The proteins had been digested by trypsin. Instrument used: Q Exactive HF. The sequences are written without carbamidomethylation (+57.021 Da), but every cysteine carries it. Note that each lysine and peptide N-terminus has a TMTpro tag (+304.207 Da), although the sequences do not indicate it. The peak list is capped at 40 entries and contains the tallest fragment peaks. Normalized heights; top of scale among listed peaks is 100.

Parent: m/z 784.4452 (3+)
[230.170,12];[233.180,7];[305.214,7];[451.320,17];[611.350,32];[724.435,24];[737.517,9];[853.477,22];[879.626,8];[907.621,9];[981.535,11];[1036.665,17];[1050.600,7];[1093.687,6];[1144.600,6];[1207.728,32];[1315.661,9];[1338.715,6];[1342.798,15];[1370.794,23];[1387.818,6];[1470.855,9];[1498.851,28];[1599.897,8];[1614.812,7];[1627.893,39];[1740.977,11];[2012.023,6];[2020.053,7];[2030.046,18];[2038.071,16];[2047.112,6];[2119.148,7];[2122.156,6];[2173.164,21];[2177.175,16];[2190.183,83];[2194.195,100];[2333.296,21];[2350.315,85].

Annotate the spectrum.
451.320 [y1], 611.350 [y2], 724.435 [y3], 853.477 [y4], 981.535 [y5], 1144.600 [y6], 1315.661 [y8], 1614.812 [y11], 737.517 [b1], 907.621 [b3], 1036.665 [b4], 1093.687 [b5], 1207.728 [b6], 1370.794 [b7], 1498.851 [b8], 1627.893 [b9], 1740.977 [b10], 879.626 [a3], 1342.798 [a7], 1470.855 [a8], 1599.897 [a9], 305.214 [intact tag]

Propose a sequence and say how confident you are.
KGIEGNYQELCK
Reliability: 0.99

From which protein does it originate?
Long-chain-fatty-acid--CoA ligase 6 (Acsl6, P33124), residues 615 to 626.